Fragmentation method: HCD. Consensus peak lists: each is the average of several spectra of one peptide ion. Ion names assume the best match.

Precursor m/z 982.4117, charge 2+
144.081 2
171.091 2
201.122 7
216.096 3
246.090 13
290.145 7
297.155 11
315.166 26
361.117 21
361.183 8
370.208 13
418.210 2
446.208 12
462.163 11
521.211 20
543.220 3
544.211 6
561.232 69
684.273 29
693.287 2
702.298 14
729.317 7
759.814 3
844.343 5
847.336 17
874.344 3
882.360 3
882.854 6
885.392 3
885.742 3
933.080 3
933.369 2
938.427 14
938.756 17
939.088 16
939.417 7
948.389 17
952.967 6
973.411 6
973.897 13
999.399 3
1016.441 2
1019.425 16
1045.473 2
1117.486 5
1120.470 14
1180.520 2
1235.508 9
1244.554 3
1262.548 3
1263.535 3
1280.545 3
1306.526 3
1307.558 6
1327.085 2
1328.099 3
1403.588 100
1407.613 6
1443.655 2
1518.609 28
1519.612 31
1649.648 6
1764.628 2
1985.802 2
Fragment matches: 201.122 = b2, 216.096 = internal TN, 246.090 = internal NM, 290.145 = y2, 297.155 = b3-18, 315.166 = b3, 361.117 = internal NMD, 361.183 = y3, 418.210 = a4, 446.208 = b4, 462.163 = internal TNMD, 521.211 = y4, 543.220 = b5-18, 544.211 = b5-17, 561.232 = b5, 684.273 = y5, 693.287 = y12-18(2+), 702.298 = y12(2+), 729.317 = b7, 759.814 = y13(2+), 844.343 = b8, 847.336 = y6, 882.360 = y15(2+), 948.389 = y7, 973.411 = parent-18(2+), 973.897 = parent-17(2+), 999.399 = b10-17, 1016.441 = b10, 1019.425 = y8, 1117.486 = b11, 1120.470 = y9, 1235.508 = y10, 1262.548 = b12-18, 1263.535 = b12-17, 1280.545 = b12, 1306.526 = y11, 1403.588 = y12, 1518.609 = y13, 1519.612 = y13 13C, 1649.648 = y14
Sequences that fit:
  VTNMDPADTATYYC[+57.0215]ARD, probability 99%
Molecular formula: C81H122N22O31S2 | Matched intensity: 82% | Cleavages seen: 14 of 16 | Order not fixed by the main ion series: V1-T2, R16-D17